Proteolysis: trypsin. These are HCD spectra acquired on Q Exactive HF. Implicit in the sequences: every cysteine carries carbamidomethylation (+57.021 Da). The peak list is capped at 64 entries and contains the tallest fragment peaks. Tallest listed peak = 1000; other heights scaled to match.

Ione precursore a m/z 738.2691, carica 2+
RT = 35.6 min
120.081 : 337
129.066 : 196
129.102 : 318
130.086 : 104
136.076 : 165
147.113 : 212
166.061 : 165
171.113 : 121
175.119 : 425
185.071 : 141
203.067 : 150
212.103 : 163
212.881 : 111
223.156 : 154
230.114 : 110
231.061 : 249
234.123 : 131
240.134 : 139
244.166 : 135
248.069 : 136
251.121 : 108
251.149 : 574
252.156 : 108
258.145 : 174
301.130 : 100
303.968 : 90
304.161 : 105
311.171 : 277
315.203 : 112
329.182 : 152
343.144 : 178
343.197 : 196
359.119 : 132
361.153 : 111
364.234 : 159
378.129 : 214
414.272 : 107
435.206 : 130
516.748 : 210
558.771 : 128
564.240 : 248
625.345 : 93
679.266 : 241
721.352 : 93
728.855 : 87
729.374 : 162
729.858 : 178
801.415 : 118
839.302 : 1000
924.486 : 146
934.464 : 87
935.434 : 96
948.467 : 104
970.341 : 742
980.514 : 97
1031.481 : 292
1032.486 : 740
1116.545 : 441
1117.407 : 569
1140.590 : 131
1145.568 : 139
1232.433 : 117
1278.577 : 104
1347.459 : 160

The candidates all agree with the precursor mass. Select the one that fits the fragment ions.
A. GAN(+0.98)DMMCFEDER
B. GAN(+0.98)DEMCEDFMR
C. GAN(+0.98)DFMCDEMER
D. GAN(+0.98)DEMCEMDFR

Answer: C

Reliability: 0.99
Fragment matches: 175.12 [y1] | 304.16 [y2] | 435.21 [y3] | 564.24 [y4] | 679.27 [y5] | 839.30 [y6] | 970.34 [y7] | 1117.41 [y8] | 1232.43 [y9] | 1347.46 [y10] | 129.07 [b2] | 359.12 [b4] | 378.13 [internal-N(+0.98)DF] | 120.08 [imm. F]